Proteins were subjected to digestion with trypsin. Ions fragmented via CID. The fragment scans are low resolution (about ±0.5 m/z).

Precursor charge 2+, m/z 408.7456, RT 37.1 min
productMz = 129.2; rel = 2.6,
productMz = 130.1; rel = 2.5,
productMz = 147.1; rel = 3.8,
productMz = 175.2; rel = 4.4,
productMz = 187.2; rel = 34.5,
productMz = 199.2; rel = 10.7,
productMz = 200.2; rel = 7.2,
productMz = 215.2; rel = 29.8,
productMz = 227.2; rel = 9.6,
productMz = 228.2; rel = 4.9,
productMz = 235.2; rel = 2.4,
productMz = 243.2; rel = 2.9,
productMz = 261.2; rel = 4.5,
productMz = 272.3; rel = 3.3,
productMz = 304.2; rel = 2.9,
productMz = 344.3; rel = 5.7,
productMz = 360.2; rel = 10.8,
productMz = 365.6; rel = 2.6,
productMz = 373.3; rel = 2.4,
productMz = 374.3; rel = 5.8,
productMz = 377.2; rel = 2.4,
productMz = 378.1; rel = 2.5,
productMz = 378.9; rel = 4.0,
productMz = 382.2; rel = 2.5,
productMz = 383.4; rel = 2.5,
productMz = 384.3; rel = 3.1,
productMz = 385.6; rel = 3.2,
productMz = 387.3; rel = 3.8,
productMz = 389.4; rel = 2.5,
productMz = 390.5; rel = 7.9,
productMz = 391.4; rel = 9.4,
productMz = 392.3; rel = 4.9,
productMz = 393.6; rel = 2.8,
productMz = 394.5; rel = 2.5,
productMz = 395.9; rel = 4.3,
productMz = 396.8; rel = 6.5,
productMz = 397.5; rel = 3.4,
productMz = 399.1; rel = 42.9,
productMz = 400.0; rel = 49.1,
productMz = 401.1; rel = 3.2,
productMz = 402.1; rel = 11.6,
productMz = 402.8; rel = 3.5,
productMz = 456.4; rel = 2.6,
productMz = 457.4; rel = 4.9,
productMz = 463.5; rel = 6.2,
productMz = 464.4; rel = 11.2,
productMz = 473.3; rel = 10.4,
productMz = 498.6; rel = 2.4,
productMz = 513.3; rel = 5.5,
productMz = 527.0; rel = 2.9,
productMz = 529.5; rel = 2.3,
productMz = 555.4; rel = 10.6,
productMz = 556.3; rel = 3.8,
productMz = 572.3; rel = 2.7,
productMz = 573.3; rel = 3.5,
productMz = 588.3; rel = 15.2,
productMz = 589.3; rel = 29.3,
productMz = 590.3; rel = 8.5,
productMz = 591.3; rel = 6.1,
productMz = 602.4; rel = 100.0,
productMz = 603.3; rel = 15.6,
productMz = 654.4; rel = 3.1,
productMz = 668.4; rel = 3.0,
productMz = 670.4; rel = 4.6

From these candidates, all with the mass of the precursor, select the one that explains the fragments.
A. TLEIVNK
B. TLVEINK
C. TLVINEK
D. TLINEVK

A, namely TLEIVNK. Per candidate, the matched b and y ions number 10 for A, 7 for B, 5 for C and 4 for D.

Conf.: 0.98
Annotation: 129.2 -> y1-H2O, 147.1 -> y1, 187.2 -> a2, 215.2 -> b2, 243.2 -> y2-H2O, 261.2 -> y2, 360.2 -> y3, 400.0 -> parent-H2O++, 457.4 -> b4, 473.3 -> y4, 602.4 -> y5, 603.3 -> y5 isotope, 670.4 -> b6